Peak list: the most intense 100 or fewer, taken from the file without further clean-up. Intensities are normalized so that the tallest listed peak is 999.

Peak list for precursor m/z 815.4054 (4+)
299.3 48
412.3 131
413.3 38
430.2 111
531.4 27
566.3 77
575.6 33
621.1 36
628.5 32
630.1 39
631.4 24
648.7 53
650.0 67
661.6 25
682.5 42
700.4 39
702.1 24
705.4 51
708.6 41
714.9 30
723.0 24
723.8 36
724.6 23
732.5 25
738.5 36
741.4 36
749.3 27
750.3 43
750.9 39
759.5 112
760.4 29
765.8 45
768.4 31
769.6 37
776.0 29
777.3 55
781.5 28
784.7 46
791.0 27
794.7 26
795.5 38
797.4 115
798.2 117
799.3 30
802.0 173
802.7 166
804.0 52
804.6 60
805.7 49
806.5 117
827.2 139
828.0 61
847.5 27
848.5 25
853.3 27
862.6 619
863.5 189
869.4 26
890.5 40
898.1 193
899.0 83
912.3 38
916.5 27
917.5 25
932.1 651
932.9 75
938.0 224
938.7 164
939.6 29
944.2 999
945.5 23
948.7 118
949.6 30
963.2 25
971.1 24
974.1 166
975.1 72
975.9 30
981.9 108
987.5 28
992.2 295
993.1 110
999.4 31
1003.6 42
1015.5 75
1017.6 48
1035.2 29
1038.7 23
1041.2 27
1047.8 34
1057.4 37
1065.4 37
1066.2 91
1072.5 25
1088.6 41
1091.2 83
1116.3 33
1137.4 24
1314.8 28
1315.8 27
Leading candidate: NTTIPTNASQTFSTAADNQSAVTVHVLQGER 0.99
Mods: none | Formula: C136H220N42O51 | Calculated monoisotopic mass: 3257.5913 Da | Error: +0.4 ppm | Matched intensity: 36%
Fragment matches: 412.3 b4-H2O, 413.3 b4-H2O M+1, 430.2 b4, 628.5 b6, 759.5 b15-H2O²⁺, 827.2 y15²⁺, 862.6 y16²⁺, 898.1 y17²⁺, 944.2 y27³⁺, 948.7 y18²⁺, 981.9 y28³⁺, 992.2 y19²⁺, 1038.7 y9

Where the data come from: Organisms in this study: Bathymodiolus thermophilus and Bathymodiolus azoricus. The sample: material: gill tissue. Proteins were subjected to digestion with trypsin. The fragment scans are low resolution (about ±0.5 m/z).